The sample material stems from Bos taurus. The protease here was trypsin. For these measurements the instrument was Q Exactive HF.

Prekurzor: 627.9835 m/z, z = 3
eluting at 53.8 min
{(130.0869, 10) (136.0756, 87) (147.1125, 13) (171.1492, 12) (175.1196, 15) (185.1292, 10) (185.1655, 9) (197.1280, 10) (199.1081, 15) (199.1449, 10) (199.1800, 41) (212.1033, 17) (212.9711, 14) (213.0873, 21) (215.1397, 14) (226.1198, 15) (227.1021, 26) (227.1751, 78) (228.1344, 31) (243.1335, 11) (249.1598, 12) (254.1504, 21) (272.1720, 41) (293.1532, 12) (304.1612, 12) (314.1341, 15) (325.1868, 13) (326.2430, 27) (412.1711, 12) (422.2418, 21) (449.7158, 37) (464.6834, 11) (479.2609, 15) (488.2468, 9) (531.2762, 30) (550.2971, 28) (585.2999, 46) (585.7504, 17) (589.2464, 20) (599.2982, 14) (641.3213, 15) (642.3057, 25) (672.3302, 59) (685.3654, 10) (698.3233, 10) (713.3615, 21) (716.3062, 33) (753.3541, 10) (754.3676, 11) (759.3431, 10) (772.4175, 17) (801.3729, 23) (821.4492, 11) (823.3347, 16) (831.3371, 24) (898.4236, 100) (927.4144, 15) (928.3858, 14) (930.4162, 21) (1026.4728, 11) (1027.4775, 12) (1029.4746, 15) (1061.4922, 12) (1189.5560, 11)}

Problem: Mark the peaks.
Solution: y1 +R 175.12 | y2 +P 272.17 | y4 +SE 488.25 | y5 +P 585.30 | y5²⁺ 293.15 | y6 +S 672.33 | y7 +E 801.37 | y8 +P 898.42 | y8²⁺ 449.72 | y9 +Y 1061.49 | y11 +GA 1189.56 | b10 821.45 | b3-H2O 254.15 | b5-H2O 422.24 | b6-H2O 479.26 | int PAG 226.12 | int VGA 228.13 | int PES 314.13 | int AGPV 325.19 | imm. Y 136.08

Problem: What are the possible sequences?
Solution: ASLPAGPVGAYPESPSEPR, probability 0.99

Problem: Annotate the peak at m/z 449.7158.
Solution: m/z 449.7158, ion y8²⁺, the last 8 residues (PESPSEPR), charge 2+.